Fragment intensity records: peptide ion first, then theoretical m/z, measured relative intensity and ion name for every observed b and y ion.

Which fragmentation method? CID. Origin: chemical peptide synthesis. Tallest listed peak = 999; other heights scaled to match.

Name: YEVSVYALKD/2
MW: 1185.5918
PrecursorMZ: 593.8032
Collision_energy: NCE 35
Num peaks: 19
262.1397 200 y(2)
293.1132 559 b(2)
375.2238 70 y(3)
392.1816 180 b(3)
446.2609 120 y(4)
447.7502 50 y(8) 2+
479.2137 70 b(4)
512.2715 10 y(9) 2+
527.2844 210 b(9) 2+
578.2820 140 b(5)
609.3243 330 y(5)
708.3926 120 y(6)
741.3454 120 b(6)
795.4247 709 y(7)
812.3825 60 b(7)
894.4931 999 y(8)
925.4666 390 b(8)
1023.5357 40 y(9)
1053.5615 50 b(9)

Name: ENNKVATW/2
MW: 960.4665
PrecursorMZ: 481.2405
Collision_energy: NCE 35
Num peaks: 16
205.0972 719 y(1)
243.6190 20 b(4) 2+
244.0928 40 b(2)
293.1532 30 b(5) 2+
306.1448 999 y(2)
358.1357 10 b(3)
359.6978 20 y(6) 2+
377.1819 240 y(3)
379.1956 20 b(7) 2+
416.7192 20 y(7) 2+
486.2307 20 b(4)
585.2991 70 b(5)
604.3453 60 y(5)
656.3362 180 b(6)
718.3882 100 y(6)
757.3839 320 b(7)

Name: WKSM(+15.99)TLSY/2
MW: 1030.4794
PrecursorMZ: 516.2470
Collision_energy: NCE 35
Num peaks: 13
182.0812 819 y(1)
269.1132 579 y(2)
315.1815 160 b(2)
382.1973 100 y(3)
402.2136 60 b(3)
425.7100 609 b(7) 2+
483.2449 100 y(4)
549.2490 80 b(4)
650.2966 60 b(5)
717.3124 280 y(6)
763.3807 669 b(6)
845.4073 70 y(7)
850.4128 999 b(7)

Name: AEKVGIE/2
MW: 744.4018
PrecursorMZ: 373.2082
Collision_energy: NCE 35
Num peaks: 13
148.0604 196 y(1)
201.0870 392 b(2)
261.1445 36 y(2)
299.6816 54 b(6) 2+
318.1660 36 y(3)
329.1819 54 b(3)
337.6896 18 y(6) 2+
417.2344 107 y(4)
428.2504 54 b(4)
485.2718 36 b(5)
545.3293 999 y(5)
598.3559 321 b(6)
674.3719 89 y(6)